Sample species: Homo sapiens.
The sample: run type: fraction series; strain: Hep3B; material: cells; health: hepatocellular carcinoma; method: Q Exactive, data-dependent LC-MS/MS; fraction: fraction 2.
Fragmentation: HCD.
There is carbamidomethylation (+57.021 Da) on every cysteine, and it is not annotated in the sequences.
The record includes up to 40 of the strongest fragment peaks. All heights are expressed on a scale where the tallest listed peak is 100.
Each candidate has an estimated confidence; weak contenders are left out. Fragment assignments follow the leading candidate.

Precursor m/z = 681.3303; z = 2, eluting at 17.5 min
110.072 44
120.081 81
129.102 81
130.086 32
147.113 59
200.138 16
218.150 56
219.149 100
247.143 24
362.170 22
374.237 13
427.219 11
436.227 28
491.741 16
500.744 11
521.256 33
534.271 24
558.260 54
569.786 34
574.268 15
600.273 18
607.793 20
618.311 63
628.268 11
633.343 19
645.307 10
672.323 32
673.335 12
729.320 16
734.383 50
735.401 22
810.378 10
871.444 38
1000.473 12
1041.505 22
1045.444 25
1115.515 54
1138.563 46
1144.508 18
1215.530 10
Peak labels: 147.11 [y(1) +K] | 218.15 [y(2) +A] | 374.24 [y(4) +GV] | 534.27 [y(5) +C] | 633.34 [y(6) +V] | 734.38 [y(7) +T] | 871.44 [y(8) +H] | 436.23 [y(8)^2] | 1000.47 [y(9) +E] | 500.74 [y(9)^2] | 1115.52 [y(10) +D] | 558.26 [y(10)^2] | 607.79 [y(11)^2 +V] | 247.14 [b(2) +FV] | 362.17 [b(3) +D] | 628.27 [b(5) +EH] | 729.32 [b(6) +T] | 1045.44 [b(9) +VCG] | 1144.51 [b(10) +V] | 1215.53 [b(11) +A] | 129.10 [y(1)-H2O] | 130.09 [y(1)-NH3] | 200.14 [y(2)-H2O] | 427.22 [y(8)-H2O^2] | 491.74 [y(9)-H2O^2] | 810.38 [b(7)-H2O] | 219.15 [a(2)] | 600.27 [a(5)] | 672.32 [prec-H2O^2] | 110.07 [immonium H] | 120.08 [immonium F]
Match: FVDEHTVCGVAK
Match confidence: 99%
Precursor mass error: +1.1 ppm
Intensity explained: 80%
Bond coverage: 11 of 11
From protein: Thioredoxin reductase 2, mitochondrial (TXNRD2, Q9NNW7)
Position in protein: 161-172
Taxon: Homo sapiens
Neutral mass: 1360.646 Da